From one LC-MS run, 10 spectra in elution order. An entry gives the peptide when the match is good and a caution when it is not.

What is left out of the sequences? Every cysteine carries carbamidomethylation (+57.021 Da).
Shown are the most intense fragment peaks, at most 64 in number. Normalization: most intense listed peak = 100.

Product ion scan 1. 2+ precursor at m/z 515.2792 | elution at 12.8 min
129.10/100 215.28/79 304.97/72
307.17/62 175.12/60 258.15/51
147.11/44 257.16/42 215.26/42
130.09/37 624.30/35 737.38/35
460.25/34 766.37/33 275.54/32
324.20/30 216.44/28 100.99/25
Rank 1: no reliable match
Precursor neutral mass: 1028.544 Da

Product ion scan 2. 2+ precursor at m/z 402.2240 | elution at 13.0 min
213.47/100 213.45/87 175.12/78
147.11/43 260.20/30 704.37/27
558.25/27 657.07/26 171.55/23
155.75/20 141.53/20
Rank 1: VGHSYIK
Confidence: 0.75
Close rivals: another sequence or form (0.25)
Precursor neutral mass: 802.433 Da
Ion assignments: {"147.11": "y1", "260.20": "y2", "704.37": "y6"}

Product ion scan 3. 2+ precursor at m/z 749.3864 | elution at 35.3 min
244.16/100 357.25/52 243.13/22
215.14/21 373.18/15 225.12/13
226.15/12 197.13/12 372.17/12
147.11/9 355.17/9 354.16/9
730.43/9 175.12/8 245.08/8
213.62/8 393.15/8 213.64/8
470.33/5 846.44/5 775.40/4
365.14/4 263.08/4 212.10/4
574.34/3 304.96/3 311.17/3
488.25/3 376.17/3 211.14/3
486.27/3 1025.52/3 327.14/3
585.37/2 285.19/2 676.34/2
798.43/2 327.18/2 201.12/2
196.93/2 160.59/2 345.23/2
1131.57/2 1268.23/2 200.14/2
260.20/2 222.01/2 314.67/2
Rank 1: none found
Precursor neutral mass: 1496.758 Da

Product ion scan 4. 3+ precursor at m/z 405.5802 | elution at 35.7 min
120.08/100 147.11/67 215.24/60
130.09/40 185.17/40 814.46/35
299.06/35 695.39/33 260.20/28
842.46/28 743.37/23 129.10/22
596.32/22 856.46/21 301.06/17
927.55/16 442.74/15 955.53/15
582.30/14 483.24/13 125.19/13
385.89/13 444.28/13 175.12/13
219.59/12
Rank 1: IVDRPNLFIK
Confidence: 0.80
Close rivals: another sequence or form (0.20)
Precursor neutral mass: 1213.719 Da
Ion assignments: {"120.08": "imm. F", "129.10": "y1-H2O", "130.09": "y1-NH3", "147.11": "y1", "185.17": "a2", "260.20": "y2", "444.28": "y7²⁺", "695.39": "b6", "955.53": "b8"}

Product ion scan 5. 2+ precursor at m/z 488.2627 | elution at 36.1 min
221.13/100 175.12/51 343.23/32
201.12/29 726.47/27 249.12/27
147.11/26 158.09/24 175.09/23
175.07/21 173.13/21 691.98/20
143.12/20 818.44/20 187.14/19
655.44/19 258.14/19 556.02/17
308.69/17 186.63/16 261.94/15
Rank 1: not identified
Precursor neutral mass: 974.511 Da

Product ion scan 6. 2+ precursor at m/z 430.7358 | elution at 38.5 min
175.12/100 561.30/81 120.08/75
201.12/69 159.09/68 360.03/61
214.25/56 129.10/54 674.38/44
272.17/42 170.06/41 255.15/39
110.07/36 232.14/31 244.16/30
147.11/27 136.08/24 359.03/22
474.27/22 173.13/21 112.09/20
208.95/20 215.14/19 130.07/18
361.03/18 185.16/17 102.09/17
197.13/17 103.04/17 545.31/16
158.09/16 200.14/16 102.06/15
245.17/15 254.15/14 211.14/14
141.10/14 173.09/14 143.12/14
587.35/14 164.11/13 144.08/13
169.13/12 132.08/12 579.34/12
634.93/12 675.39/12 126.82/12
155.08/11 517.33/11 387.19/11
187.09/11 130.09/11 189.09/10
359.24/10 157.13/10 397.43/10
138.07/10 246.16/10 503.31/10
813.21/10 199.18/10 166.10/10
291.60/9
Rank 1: WLSLEGR
Confidence: 0.90
Matched intensity: 29%
Cleavages seen: 5 of 6
Source protein: F420H(2)-dependent biliverdin reductase (Rv2074, P9WLL7)
Precursor neutral mass: 859.457 Da
Ion assignments: {"102.06": "imm. E", "112.09": "imm. R-NH3", "158.09": "y1-NH3", "159.09": "imm. W", "175.12": "y1", "232.14": "y2", "272.17": "a2", "387.19": "internal-SLEG", "474.27": "y4", "561.30": "y5", "674.38": "y6"}

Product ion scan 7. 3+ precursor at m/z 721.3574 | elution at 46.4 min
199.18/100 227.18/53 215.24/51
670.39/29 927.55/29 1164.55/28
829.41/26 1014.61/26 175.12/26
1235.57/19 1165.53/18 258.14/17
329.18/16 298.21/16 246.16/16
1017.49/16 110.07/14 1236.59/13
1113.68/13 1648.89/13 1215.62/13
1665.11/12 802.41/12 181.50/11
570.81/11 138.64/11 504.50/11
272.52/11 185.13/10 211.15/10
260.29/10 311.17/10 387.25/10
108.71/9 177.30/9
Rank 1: none found
Precursor neutral mass: 2161.050 Da

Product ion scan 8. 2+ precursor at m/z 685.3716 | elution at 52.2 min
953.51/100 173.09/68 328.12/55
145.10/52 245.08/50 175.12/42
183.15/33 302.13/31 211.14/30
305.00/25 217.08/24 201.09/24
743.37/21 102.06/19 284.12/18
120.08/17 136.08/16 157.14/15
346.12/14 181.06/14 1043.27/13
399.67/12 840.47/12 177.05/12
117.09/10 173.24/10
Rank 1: unassigned
Precursor neutral mass: 1368.729 Da

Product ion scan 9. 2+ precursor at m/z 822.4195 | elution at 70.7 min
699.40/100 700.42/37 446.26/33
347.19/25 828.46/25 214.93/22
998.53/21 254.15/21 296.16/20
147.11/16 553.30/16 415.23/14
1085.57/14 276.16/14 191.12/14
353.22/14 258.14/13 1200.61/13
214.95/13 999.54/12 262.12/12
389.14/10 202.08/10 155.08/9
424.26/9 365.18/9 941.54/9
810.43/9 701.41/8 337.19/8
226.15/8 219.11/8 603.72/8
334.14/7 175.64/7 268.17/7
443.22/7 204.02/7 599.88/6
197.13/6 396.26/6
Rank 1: unknown
Precursor neutral mass: 1642.824 Da

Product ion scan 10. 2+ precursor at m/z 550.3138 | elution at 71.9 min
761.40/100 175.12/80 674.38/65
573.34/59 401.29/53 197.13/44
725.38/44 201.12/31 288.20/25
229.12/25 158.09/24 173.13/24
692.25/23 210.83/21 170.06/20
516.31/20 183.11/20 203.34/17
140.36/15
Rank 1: not identified
Precursor neutral mass: 1098.613 Da

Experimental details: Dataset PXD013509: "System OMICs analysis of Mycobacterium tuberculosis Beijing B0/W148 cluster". Organism of origin: Mycobacterium tuberculosis. Cells grown statically in Middlebrook 7H9 with OADC, bead-beating lysis, SDS/DTT, 1D SDS-PAGE, in-gel trypsin digestion (fractionated or total load), C18 cleanup; nano-LC C18 with Q Exactive HF, data-dependent top-25 HCD. Recorded for this sample: material: cells; medium: Middlebrook 7H9 with OADC; extract: whole-cell lysate, in-gel trypsin digest. Digestion of the proteins employed trypsin.